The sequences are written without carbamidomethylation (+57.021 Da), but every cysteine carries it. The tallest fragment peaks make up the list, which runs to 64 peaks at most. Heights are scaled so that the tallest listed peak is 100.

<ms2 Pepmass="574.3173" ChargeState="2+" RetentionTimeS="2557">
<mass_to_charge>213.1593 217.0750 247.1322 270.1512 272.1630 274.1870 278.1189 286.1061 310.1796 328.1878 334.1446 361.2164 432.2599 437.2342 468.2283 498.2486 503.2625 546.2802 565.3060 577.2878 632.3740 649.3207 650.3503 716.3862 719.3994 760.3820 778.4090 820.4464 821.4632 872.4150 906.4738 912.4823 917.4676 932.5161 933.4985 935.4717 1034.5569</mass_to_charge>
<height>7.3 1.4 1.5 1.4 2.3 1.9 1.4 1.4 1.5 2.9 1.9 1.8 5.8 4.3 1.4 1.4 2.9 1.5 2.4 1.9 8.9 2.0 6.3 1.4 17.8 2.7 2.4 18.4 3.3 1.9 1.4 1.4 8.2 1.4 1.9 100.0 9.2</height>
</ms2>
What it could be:
- LVDTSSLASVR [0.99]
Calculated mass: 1146.6245 Da; Intensity explained: 80%; Bond coverage: 8 of 10; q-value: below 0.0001; Neutral mass: 1146.620 Da
Peak assignments: b2 (213.16), y2 (274.19), b3-H2O (310.18), b3 (328.19), y3 (361.22), y4 (432.26), b5-H2O (498.25), precursor-H2O++ (565.31), y6 (632.37), b7 (716.39), y7 (719.40), y8 (820.45), y9-H2O (917.47), y9 (935.47), y10 (1034.56)

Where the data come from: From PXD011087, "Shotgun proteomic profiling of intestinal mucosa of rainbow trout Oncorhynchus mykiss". Sample organism: Oncorhynchus mykiss. Sample conditions: material: posterior intestinal mucosa; treatment: Yersinia ruckeri biotype 2 (A7959-11) bath exposure; time: 3 days post exposure; extract: FASP tryptic digest. Cleaved with trypsin. Mass spectrometer used: TripleTOF 5600.